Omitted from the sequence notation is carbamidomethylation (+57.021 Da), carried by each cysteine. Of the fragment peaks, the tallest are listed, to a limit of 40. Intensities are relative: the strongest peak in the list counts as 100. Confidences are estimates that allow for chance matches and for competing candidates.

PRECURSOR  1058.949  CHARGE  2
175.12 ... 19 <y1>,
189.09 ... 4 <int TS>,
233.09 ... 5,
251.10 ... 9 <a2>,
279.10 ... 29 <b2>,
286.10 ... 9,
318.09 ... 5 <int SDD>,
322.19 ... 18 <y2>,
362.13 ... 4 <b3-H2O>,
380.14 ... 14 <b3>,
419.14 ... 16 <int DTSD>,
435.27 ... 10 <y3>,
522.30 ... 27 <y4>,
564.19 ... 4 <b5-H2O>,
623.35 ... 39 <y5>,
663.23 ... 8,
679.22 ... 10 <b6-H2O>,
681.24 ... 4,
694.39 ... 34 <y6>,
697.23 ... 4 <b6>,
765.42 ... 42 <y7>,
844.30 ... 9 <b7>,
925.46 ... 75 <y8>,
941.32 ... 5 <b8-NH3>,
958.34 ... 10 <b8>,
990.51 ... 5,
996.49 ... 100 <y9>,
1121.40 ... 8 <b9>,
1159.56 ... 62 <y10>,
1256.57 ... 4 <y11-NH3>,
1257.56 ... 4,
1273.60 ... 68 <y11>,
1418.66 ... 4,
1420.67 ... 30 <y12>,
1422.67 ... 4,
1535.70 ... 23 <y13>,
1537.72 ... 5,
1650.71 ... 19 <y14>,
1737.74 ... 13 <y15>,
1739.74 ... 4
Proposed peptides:
1. YDTSDDFNYACAATSLFR, 99%
Calculated mass: 2115.8844 Da
Bonds covered: 16 of 17
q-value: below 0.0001
Species: Nezara viridula
Residues the ladder does not order: Y1-D2

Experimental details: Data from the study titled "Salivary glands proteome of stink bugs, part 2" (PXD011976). Source organism: Nezara viridula. Sample details: material: salivary glands; sex and stage: mature female; extract: soluble protein extract, trypsin digest. The digesting enzyme was trypsin. Spectra from Q Exactive Plus.